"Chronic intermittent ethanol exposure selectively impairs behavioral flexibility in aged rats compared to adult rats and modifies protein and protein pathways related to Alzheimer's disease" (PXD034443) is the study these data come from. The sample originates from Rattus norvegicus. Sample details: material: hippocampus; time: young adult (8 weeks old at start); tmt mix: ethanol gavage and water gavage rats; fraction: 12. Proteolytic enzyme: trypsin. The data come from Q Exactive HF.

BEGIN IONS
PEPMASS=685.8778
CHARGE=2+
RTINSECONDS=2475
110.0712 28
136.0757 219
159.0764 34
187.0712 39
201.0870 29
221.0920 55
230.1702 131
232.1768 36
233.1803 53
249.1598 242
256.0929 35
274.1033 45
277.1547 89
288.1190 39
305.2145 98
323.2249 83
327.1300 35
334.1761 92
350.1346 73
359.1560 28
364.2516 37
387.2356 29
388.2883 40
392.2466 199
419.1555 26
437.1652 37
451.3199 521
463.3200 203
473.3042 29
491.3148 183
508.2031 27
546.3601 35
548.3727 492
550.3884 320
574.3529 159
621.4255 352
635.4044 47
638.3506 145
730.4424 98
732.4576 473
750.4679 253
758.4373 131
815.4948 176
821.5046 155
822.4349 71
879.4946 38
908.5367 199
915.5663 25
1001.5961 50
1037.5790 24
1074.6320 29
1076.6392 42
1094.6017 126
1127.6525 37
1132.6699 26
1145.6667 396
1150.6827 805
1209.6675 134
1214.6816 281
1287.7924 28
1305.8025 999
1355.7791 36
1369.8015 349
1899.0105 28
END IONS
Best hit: IYGESAEAVK[TMTpro]
Certainty: 99%
Elemental formula: C55[13C]7H100N12[15N]2O20
Mass error: -0.2 ppm
Matched intensity: 36%
Measured neutral mass: 1369.741 Da
Order taken from the database: I1-Y2
Peaks accounted for: y1 (451.3199), y4-H2O (732.4576), y3 (621.4255), y2 (550.3884), y4 (750.4679), a2 (249.1598), immonium Y (136.0757), y6 (908.5367), y5 (821.5046), y8 (1094.6017), intact tag (305.2145), b3 (334.1761), b2 (277.1547), internal-YGE (350.1346), internal-GES (274.1033), internal-ESA (288.1190), internal-YGES (437.1652), internal-GES-H2O (256.0929), internal-SAEA (359.1560), y7 (1037.5790)